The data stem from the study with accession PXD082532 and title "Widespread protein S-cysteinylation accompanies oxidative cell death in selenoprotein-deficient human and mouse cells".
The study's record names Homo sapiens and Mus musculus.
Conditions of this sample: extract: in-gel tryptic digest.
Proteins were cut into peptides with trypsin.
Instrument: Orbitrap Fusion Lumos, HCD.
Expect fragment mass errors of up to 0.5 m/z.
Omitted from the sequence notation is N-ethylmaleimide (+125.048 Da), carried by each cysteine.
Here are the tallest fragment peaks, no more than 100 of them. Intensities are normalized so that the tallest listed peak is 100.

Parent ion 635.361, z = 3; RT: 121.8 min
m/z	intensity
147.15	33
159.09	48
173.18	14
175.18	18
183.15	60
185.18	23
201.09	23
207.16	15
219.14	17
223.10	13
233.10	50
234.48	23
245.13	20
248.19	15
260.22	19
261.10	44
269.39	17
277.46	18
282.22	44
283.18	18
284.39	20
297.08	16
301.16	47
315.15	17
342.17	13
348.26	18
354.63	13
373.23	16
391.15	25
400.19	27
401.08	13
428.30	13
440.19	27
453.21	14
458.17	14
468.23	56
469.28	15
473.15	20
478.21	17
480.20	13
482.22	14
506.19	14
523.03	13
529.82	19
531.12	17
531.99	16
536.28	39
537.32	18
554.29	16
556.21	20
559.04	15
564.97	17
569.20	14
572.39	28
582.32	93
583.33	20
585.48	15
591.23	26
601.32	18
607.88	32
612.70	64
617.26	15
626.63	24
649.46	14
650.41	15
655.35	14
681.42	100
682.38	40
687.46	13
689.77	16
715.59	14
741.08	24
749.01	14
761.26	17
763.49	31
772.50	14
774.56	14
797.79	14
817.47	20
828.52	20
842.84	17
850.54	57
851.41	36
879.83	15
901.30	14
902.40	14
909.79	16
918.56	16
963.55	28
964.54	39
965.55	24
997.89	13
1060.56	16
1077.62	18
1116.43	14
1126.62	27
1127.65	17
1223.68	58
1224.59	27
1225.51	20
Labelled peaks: 147.15 y1+ +K, 260.22 y2+ +I, 373.23 y3+ +L, 536.28 y4+ +Y, 649.46 y5+ +I, 763.49 y6+ +N, 850.54 y7+ +S, 963.55 y8+ +I, 482.22 y8++, 1126.62 y9+ +Y, 1223.68 y10+ +P, 612.70 y10++, 183.15 b2+ +[Delta:H(2)C(2)]-VG, 282.22 b3+ +V, 468.23 b4+ +W, 582.32 b5+ +N, 681.42 b6+ +V, 554.29 a5+, 159.09 immonium W, 469.28 b4+ iso1, 537.32 y4+ iso1, 583.33 b5+ iso1, 682.38 b6+ iso1, 851.41 y7+ iso1, 1127.65 y9+ iso1, 1224.59 y10+ iso1
Best hit: [Delta:H(2)C(2)]-VGVWNVPYISNIYLIK
Match probability: 90%
PTMs: an acetaldehyde adduct on the N-terminus | Calculated monoisotopic mass: 1903.0608 Da | Backbone bonds with an ion: 14 of 15 | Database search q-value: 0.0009 | Order not shown by the fragments: V1-G2